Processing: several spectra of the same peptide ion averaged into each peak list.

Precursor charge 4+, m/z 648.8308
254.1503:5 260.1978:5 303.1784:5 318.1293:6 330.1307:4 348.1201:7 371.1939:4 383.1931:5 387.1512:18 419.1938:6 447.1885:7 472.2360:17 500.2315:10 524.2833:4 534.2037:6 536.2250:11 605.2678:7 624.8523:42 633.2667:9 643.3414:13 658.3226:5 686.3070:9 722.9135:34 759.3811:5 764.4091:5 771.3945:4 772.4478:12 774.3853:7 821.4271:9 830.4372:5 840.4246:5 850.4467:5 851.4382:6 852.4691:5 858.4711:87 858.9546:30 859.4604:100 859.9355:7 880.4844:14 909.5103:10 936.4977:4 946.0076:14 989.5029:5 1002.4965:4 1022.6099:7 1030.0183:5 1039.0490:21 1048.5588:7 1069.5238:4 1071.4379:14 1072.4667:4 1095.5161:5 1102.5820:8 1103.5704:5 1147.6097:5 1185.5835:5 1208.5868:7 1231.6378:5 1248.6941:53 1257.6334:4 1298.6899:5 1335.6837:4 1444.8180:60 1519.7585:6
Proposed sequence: AEEGIWM[Oxidation]TDVPVPELGHNDLLIK, 0.65; else AEEGIW[Oxidation]MTDVPVPELGHNDLLIK, 0.30
Protein match: L-threonine 3-dehydrogenase (tdh, P07913); Location: 9-31; Taxon: Escherichia coli
Marked peaks for the first candidate: 260.1978 y2; 909.5103 y8; 1022.6099 y9; 1248.6941 y11; 624.8523 y11++; 1444.8180 y13; 722.9135 y13++; 772.4478 y14++; 880.4844 y16++; 1103.5704 y19++; 330.1307 b3; 387.1512 b4; 500.2315 b5; 686.3070 b6; 472.2360 a5; 658.3226 a6

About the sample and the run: This one is from Escherichia coli. The experiment used HCD for fragmentation.